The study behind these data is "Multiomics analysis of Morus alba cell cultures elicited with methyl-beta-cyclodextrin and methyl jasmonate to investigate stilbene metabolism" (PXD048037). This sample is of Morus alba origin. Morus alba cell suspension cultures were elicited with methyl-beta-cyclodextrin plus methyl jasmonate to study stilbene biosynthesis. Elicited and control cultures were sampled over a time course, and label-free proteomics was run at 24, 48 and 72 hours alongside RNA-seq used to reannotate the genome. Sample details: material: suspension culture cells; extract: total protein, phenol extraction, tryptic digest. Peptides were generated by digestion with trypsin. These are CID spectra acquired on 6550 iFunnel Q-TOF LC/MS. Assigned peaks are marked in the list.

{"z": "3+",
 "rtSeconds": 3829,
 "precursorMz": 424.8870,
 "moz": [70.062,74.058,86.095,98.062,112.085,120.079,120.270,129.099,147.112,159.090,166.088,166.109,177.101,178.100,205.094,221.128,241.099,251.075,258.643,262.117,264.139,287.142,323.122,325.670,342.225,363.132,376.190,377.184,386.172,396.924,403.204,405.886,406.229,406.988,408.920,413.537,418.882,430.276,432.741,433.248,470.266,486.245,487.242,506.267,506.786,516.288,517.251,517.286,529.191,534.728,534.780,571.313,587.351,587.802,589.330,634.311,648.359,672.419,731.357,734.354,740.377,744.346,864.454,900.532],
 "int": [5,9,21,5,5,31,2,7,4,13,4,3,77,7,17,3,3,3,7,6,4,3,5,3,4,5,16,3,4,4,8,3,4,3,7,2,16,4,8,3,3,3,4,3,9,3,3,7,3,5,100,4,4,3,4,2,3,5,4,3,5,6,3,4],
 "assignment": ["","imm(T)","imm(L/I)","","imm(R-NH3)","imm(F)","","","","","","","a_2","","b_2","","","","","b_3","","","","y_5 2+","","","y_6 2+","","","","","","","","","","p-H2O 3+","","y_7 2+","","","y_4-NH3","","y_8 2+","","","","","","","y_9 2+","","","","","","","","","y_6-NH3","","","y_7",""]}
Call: GFGFITFGDRR
Est. probability: 99%
Also possible: none
PTMs: none
Formula: C59H85N17O15
Precursor error: -1.5 ppm
Matched intensity: 60%
Bonds covered: 5 of 10
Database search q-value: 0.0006
From protein: Glycine-rich RNA-binding, abscisic acid-inducible protein (L484_017027, W9RWS5)
Precursor neutral mass: 1271.639 Da